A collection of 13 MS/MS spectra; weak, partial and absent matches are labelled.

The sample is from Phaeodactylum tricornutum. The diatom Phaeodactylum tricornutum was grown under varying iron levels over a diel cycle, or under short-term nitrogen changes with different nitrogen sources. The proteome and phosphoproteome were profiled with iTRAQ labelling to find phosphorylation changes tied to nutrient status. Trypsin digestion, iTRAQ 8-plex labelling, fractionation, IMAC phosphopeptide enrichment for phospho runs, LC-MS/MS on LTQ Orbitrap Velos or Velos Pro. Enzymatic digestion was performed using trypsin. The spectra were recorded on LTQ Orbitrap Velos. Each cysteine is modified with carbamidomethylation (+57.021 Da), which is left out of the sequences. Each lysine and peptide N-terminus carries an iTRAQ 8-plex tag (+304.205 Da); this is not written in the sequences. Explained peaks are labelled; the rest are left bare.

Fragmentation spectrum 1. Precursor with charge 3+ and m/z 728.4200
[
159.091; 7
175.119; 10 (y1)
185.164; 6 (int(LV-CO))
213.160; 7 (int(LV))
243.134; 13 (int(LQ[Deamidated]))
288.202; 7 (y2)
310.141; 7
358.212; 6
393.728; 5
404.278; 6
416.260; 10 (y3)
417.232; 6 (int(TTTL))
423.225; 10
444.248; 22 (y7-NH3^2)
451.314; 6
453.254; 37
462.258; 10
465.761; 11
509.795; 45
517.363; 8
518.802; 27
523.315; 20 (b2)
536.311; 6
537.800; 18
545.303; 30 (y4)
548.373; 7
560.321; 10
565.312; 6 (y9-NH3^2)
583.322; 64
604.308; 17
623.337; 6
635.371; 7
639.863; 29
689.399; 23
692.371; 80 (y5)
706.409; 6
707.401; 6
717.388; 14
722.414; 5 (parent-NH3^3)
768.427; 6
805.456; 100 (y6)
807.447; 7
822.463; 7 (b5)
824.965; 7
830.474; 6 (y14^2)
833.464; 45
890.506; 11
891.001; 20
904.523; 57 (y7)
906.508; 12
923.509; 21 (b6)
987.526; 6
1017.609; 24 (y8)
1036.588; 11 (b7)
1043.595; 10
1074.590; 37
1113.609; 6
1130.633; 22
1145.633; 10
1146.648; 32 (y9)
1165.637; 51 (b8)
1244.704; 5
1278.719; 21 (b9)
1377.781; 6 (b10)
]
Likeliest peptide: FAPTTTLQ[Deamidated]LVIFEQLR picked at isotope +1 (90%)

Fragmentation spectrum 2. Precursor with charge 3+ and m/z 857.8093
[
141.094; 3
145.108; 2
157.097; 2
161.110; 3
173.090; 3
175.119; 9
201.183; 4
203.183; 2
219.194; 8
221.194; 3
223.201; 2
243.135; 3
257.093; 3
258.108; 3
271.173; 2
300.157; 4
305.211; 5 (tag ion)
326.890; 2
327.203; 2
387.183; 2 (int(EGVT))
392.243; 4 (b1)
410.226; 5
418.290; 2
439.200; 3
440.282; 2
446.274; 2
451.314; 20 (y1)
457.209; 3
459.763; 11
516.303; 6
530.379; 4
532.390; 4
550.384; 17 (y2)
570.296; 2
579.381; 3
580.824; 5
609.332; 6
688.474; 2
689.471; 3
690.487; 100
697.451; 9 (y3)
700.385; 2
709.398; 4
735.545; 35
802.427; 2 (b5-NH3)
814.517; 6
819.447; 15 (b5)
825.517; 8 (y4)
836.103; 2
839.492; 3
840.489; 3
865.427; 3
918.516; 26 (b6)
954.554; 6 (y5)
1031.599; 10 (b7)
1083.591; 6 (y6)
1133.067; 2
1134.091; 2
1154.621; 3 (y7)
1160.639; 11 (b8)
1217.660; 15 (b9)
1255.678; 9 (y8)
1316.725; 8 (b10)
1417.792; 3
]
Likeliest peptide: SLGQEVLEGVTAEQ[Deamidated]QFVK (95%) / SLGQEVLEGVTAEQQ[Deamidated]FVK (5%)

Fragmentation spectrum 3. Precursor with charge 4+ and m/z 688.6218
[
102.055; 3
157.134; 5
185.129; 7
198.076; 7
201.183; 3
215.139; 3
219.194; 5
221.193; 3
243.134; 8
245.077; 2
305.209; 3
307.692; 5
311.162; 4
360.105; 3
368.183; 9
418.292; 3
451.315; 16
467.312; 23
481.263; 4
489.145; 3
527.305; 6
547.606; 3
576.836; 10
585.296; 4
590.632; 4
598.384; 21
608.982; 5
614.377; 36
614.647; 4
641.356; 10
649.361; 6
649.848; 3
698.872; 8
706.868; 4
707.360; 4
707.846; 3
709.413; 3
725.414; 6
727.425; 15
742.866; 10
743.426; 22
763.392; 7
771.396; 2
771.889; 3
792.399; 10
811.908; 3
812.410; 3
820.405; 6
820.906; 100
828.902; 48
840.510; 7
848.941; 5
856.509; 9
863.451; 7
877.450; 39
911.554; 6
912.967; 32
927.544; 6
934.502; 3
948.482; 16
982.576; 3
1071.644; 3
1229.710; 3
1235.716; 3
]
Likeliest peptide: no reliable match

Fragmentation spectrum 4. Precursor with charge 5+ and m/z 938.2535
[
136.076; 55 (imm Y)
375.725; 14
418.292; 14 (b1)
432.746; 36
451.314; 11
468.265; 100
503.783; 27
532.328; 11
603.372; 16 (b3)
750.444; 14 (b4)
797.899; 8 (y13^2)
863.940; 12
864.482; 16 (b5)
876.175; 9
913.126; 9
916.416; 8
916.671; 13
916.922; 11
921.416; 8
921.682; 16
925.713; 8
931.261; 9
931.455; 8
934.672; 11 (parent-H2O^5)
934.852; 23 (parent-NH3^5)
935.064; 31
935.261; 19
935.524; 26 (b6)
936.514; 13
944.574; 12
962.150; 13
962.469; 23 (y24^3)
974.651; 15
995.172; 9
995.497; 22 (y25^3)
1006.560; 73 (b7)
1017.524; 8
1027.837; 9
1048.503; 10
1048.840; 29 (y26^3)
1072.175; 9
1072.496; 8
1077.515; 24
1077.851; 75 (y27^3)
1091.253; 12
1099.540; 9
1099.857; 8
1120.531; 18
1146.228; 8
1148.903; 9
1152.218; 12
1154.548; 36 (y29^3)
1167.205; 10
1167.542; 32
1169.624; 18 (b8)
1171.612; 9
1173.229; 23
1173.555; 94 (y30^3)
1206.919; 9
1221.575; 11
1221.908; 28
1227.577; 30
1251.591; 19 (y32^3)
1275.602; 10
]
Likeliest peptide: INAFNAAYGTESCVM[Oxidation]SFIVNRPSNEPGFYLERQ[Deamidated]ELEGR (55%) / INAFNAAYGTESCVM[Oxidation]SFIVN[Deamidated]RPSNEPGFYLERQELEGR (5%) / INAFNAAYGTESCVM[Oxidation]SFIVNRPSNEPGFYLERQELEGR picked at isotope +1 (5%) / INAFNAAYGTESCVMSFIVN[Deamidated]RPSNEP[Oxidation]GFYLERQELEGR (5%)

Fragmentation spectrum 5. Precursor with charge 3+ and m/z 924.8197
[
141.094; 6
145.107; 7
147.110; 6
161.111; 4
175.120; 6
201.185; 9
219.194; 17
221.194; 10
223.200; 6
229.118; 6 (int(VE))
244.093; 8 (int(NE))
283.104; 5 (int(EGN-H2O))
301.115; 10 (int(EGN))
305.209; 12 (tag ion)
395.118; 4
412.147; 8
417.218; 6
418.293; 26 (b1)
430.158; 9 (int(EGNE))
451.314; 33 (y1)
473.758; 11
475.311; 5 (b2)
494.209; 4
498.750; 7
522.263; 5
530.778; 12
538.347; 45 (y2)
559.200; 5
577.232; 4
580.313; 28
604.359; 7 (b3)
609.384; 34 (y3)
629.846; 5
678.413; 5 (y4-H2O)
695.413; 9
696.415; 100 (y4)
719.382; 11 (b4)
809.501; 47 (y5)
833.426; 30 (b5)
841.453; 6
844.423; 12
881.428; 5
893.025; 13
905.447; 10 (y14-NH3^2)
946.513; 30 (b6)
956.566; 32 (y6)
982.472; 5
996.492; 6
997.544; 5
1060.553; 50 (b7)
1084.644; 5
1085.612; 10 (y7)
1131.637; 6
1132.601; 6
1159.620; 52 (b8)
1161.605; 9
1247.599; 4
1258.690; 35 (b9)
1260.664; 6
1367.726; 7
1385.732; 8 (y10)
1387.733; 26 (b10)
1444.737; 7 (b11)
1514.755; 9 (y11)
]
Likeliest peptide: LGEDNINVVEGNEQ[Deamidated]FISASK (95%)

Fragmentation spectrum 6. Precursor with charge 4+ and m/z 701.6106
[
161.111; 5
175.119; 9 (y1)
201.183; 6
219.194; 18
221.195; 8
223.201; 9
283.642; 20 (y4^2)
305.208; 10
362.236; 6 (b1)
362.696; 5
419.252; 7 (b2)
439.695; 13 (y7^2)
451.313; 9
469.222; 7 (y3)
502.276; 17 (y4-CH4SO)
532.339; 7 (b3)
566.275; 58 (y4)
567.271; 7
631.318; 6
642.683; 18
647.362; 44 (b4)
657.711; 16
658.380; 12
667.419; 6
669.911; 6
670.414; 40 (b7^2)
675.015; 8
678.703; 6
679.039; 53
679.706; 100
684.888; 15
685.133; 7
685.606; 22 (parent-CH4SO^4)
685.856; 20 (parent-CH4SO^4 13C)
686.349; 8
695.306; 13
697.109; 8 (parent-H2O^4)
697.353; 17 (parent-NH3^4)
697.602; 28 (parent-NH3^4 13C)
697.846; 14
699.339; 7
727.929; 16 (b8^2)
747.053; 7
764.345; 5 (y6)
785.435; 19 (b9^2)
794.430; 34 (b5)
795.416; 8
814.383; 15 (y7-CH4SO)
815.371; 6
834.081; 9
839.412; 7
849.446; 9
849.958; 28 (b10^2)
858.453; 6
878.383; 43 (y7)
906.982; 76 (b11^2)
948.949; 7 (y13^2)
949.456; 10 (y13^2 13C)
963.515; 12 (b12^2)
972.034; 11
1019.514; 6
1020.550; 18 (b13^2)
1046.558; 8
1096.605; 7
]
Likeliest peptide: GGLDFLKDDENINSQ[Ammonia-loss]PFM[Oxidation]R (70%)

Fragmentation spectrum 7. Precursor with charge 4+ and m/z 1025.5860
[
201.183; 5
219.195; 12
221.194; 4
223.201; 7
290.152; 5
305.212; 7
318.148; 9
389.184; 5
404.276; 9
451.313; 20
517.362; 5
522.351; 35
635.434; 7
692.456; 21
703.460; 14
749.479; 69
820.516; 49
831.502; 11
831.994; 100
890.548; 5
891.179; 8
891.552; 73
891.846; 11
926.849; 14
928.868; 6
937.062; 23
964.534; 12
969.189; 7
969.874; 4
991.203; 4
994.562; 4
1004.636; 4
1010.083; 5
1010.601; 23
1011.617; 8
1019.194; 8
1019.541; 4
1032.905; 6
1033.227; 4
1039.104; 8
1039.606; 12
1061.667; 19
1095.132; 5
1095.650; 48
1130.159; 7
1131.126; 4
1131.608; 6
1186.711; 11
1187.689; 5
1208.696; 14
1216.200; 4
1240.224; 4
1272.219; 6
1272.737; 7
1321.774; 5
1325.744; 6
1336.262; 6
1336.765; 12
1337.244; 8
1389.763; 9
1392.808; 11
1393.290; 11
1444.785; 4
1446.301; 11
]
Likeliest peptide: not identified

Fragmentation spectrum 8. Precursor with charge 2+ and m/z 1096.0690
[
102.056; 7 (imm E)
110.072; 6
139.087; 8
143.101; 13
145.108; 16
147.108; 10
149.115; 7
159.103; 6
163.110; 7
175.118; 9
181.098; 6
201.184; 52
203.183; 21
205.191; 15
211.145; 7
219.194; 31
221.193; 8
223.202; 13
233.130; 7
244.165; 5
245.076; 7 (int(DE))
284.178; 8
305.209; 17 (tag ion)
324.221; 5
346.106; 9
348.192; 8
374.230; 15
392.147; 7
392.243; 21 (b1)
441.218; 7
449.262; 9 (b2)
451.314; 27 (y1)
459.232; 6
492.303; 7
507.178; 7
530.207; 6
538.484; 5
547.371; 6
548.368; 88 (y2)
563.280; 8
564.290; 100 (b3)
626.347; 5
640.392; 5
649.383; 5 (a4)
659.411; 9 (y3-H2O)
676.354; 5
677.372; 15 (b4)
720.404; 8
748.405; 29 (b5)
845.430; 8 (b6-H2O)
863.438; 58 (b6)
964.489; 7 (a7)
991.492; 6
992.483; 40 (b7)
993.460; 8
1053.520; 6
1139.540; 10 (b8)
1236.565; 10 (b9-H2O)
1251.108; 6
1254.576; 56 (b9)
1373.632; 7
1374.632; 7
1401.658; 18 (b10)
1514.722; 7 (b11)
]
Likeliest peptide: SGN[Deamidated]LADEFDFLEPK (99%)

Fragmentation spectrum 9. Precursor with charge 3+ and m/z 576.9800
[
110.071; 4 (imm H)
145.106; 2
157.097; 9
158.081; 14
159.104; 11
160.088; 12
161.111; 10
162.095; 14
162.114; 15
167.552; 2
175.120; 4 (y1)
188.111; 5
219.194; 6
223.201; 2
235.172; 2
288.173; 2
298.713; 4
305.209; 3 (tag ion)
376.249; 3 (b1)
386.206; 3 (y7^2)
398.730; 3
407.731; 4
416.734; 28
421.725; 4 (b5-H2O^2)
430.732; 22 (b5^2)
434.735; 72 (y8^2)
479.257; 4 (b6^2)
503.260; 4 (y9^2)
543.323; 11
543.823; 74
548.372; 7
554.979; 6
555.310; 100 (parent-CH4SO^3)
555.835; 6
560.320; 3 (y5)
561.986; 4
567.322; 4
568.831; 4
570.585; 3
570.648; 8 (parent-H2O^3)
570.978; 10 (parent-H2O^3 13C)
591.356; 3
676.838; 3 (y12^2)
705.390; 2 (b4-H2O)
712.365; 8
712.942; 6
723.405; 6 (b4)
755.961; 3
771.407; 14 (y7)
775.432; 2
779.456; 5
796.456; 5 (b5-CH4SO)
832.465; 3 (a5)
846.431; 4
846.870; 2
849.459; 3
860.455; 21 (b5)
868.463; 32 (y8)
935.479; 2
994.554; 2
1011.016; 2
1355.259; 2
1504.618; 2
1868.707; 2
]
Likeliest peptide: AIM[Oxidation]SHPPNTINGR picked at isotope +1 (98%)

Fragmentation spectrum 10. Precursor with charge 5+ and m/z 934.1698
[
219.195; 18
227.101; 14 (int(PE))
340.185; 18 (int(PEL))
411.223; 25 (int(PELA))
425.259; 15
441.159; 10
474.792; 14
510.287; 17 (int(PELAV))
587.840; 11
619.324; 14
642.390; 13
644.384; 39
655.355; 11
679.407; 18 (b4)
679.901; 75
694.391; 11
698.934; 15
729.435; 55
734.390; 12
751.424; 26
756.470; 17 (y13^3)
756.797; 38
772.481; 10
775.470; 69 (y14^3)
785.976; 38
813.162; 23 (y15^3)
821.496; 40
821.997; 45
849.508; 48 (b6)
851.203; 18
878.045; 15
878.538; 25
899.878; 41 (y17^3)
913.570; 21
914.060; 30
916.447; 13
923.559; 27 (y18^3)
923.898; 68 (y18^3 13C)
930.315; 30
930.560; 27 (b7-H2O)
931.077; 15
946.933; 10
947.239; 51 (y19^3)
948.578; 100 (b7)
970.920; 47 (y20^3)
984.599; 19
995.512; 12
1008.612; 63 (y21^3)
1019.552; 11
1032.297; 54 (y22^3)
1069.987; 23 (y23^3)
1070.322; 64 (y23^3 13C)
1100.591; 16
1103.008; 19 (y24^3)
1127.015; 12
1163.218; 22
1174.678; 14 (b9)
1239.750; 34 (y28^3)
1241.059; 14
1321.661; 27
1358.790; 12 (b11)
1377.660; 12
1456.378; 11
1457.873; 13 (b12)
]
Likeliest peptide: GLFGLGVPELAVIAIAAAFLLGPQKLAELGKDAGK picked at isotope +2 (80%) / GLFGLGVPELAVIAIAAAFLLGPQ[Deamidated]KLAELGKDAGK picked at isotope +1 (5%)

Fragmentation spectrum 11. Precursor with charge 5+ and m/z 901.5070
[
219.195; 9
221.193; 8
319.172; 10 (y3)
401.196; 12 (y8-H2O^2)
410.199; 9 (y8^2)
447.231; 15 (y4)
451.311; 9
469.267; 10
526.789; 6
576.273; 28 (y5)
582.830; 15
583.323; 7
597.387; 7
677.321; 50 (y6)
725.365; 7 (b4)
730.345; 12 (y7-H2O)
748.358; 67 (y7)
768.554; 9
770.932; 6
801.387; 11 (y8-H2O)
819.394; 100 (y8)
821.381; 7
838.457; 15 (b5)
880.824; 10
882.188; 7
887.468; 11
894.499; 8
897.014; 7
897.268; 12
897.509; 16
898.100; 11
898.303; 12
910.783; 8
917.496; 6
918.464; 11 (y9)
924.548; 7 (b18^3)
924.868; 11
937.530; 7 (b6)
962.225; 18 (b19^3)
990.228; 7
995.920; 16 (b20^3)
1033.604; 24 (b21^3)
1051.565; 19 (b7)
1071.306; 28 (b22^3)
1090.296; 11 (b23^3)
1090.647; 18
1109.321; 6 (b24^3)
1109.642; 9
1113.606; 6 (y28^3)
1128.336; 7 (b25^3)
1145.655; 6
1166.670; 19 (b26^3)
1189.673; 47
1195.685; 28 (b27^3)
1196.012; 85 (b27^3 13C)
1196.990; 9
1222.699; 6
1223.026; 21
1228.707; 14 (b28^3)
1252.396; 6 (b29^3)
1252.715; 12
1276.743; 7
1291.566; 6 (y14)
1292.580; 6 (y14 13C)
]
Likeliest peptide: GTFDLVNILADLSKDKGAITIIGGGDSVAATEQSGR picked at isotope +1 (98%)

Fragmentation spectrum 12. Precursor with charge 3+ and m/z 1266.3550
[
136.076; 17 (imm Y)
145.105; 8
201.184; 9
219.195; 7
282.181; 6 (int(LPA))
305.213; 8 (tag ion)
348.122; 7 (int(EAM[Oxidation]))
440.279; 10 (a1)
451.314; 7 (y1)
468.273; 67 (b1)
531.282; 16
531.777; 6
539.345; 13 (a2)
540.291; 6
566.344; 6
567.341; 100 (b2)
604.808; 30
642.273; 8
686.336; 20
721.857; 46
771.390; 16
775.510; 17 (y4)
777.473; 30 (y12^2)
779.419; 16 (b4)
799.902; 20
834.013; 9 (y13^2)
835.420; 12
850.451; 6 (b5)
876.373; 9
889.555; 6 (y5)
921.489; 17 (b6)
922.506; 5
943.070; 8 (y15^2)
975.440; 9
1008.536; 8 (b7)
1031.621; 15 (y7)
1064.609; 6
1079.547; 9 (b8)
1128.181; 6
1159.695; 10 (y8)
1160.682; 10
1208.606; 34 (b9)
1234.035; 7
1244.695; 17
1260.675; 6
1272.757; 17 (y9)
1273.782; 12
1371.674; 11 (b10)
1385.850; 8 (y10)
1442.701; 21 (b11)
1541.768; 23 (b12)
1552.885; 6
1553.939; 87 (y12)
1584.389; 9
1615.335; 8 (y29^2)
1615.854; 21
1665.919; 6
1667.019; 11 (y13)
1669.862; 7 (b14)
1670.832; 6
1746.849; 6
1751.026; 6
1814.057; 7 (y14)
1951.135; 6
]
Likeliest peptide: YVPDAASAEYAVGAIEAM[Oxidation]LPAILQAANPARK picked at isotope +1 (99%)

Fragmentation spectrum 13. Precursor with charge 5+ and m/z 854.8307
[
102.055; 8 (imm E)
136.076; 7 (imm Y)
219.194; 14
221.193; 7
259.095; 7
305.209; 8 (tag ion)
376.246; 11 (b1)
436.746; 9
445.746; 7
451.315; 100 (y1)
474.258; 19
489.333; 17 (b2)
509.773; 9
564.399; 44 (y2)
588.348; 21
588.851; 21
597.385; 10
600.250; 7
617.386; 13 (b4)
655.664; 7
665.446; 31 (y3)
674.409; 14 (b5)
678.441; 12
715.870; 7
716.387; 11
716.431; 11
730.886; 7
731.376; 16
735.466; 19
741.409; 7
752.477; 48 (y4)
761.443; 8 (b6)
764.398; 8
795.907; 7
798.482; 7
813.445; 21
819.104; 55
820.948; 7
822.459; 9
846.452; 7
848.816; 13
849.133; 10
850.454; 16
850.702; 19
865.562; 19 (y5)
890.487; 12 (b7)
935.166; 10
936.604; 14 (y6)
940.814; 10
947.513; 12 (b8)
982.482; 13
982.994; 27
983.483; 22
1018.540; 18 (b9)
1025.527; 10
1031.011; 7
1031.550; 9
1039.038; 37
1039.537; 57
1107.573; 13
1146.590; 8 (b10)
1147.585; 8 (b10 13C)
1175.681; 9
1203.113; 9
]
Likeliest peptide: AIGAGSEGAQSNLEESYSETM[Oxidation]TLNEAEELALSTLK picked at isotope +2 (50%) / AIGAGSEGAQSN[Deamidated]LEESYSETM[Oxidation]TLNEAEELALSTLK picked at isotope +1 (20%) / AIGAGSEGAQSNLEESYSETM[Oxidation]TLN[Deamidated]EAEELALSTLK picked at isotope +1 (10%) / AIGAGSEGAQ[Deamidated]SNLEESYSETM[Oxidation]TLNEAEELALSTLK picked at isotope +1 (10%)